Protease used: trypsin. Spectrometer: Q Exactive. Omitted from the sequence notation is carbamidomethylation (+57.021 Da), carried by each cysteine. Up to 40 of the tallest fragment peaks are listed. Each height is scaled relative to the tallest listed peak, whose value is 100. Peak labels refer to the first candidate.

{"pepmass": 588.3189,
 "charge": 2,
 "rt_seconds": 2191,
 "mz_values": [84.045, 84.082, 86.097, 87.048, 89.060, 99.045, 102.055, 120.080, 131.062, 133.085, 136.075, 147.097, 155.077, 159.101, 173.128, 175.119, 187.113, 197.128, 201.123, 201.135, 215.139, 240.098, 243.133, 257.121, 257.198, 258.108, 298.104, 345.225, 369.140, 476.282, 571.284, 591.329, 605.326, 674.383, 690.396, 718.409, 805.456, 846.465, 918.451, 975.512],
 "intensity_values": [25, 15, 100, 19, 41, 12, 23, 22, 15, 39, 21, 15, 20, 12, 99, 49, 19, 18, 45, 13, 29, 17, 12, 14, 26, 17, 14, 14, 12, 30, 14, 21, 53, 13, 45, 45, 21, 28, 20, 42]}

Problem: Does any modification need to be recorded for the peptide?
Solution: Negative.

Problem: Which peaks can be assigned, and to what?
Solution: E-18 immonium (84.045), L/I immonium (86.097), E immonium (102.055), a2 (173.128), y1 (175.119), int(TL-18) (197.128), b2 (201.123), int(TL) (215.139), int(EQ-18) (240.098), int(LE) (243.133), int(EQ) (258.108), y4 (476.282), y5 (605.326), y6 (718.409), y7 (846.465), y8 (975.512)

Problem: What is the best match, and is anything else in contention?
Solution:
1) SLEQLETLSR [confident]

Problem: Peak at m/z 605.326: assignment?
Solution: The peak at m/z 605.326 is y5: the last 5 residues (ETLSR), charge 1+.

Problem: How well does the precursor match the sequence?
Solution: Theoretical m/z 588.3170; mass error +3.3 ppm.

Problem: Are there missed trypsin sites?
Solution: Missed cleavages: none.

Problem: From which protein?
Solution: Nuclear pore protein (LOC112283147, A0A2K1KGC8, Physcomitrium patens), residues 37 to 46.